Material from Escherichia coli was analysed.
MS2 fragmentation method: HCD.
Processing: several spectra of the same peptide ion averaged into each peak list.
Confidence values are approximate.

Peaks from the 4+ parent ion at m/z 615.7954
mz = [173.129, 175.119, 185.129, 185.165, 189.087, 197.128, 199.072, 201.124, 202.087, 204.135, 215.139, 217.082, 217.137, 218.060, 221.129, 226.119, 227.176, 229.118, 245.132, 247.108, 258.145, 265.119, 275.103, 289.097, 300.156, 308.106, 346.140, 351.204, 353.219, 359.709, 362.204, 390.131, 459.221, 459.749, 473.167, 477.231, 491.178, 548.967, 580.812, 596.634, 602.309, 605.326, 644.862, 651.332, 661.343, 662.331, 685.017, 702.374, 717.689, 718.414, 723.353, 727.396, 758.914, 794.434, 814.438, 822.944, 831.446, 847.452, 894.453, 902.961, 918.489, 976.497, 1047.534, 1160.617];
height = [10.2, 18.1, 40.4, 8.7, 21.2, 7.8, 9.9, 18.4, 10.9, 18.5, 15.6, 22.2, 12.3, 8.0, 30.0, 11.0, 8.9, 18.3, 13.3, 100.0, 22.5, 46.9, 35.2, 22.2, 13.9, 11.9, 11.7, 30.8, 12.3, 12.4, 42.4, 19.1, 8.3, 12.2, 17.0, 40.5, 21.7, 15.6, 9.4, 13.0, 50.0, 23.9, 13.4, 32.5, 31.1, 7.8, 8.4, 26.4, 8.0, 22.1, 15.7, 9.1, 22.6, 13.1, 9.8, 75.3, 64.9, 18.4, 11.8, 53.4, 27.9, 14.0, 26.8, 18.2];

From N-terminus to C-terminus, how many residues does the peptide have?
Length: 22 residues.

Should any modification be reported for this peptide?
Yes, record carbamidomethylation on C6 and deamidation on N18.

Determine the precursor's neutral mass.
It comes to 2459.152 Da, via (m/z − 1.00728) × 4.

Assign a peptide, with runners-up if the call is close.
EYDTFC[Carbamidomethyl]GAIDKLEAELKN[Deamidated]SGAK
Posterior probability: 99%
Other possibilities: -

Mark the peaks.
185.129 int AI; 189.087 int DT-28; 199.072 int DT-18; 201.124 y2-17; 217.082 int DT; 218.060 int C[Carbamidomethyl]G; 229.118 int ID; 258.145 y3-17; 265.119 a2; 275.103 b2-18; 289.097 int C[Carbamidomethyl]GA; 300.156 int AID; 308.106 int FC[Carbamidomethyl]; 359.709 y7^2; 362.204 y4; 390.131 b3-18; 459.221 y5-18; 459.749 y9^2; 477.231 y5; 491.178 b4-18; 548.967 y16^3; 580.812 y11^2; 602.309 y17^3; 605.326 y6; 644.862 y12^2; 651.332 y18^3; 685.017 y19^3; 702.374 y13^2; 718.414 y7; 723.353 y20^3; 758.914 y14^2; 794.434 y15^2; 814.438 y16-17^2; 822.944 y16^2; 847.452 y8; 894.453 y17-17^2; 902.961 y17^2; 918.489 y9; 976.497 y18^2; 1047.534 y10; 1160.617 y11

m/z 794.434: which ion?
The ion at m/z 794.434 is y15^2, corresponding to the last 15 residues (AIDKLEAELKNSGAK), charge 2+.

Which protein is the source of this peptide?
Protein MioC (mioC, P03817), residues 94 to 115.

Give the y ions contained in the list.
y4, y5, y6, y7, y8, y9, y10, y11, y12, y13, y14, y15, y16, y17, y18, y19 and y20.